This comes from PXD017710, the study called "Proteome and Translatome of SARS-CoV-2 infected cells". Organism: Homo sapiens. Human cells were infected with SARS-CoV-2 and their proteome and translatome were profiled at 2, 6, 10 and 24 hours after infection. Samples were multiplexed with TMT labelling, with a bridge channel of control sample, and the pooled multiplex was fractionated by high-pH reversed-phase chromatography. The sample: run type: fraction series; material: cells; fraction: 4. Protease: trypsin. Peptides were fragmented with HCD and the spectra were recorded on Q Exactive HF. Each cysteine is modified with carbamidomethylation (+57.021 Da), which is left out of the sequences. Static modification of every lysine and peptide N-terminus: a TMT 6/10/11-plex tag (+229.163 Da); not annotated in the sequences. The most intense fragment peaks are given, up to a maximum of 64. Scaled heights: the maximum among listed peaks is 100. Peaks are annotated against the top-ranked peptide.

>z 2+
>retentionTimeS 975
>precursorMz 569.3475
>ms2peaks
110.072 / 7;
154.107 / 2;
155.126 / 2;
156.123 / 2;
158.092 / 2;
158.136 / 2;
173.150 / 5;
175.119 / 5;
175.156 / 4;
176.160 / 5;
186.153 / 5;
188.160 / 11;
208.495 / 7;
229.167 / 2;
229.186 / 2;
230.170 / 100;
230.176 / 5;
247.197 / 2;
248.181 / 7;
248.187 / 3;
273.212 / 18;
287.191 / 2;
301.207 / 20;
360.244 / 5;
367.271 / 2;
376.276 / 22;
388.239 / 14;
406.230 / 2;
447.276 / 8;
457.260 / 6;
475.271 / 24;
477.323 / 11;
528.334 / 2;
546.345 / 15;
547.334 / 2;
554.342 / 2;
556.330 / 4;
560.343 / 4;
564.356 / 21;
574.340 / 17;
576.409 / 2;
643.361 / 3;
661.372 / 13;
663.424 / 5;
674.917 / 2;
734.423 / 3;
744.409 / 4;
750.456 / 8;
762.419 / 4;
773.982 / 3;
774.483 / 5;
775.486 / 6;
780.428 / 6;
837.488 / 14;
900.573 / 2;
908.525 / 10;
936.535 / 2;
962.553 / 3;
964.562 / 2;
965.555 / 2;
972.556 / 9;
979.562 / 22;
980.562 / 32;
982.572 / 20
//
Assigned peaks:
- 230.17: tag ion
- 273.21: a1
- 301.21: b1
- 360.24: a2
- 376.28: y1
- 388.24: b2
- 447.28: a3
- 457.26: b3-H2O
- 475.27: b3
- 477.32: y2
- 546.35: y3-H2O
- 547.33: y3-NH3
- 556.33: b4-H2O
- 560.34: p-H2O(2+)
- 564.36: y3
- 574.34: b4
- 643.36: b5-H2O
- 661.37: b5
- 663.42: y4
- 734.42: a6
- 744.41: b6-H2O
- 750.46: y5
- 762.42: b6
- 837.49: y6
Candidates, best first:
1. ASSVSTK [0.99]
Mods: only the fixed ones | Elemental formula: C43[13C]8H90N10[15N]2O16 | Precursor error: -0.2 ppm | Intensity explained: 61% | Bond coverage: 6 of 6 | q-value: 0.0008 | Order not shown by the fragments: none